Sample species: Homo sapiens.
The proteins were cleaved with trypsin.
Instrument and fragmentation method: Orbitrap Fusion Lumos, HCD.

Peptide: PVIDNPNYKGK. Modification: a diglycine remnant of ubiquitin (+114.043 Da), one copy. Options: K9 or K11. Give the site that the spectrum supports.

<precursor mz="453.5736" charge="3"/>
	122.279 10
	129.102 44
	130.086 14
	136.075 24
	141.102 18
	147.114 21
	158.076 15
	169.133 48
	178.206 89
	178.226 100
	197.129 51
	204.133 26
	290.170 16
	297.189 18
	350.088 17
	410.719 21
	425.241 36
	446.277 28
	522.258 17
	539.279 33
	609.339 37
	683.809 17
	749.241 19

Localization to K9 is in line with y1 at 147.114 and y2 at 204.133; localization to K11 is not. K9 is the site: PVIDNPNYK(+114.04)GK.

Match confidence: very strong
Ion assignments:
y1: 147.114
y2: 204.133
y3: 446.277
y4: 609.339
y6(2+): 410.719
b2: 197.129
b4: 425.241
b5: 539.279
y1-18: 129.102
y1-17: 130.086
b5-17: 522.258
a2: 169.133
imm(Y): 136.075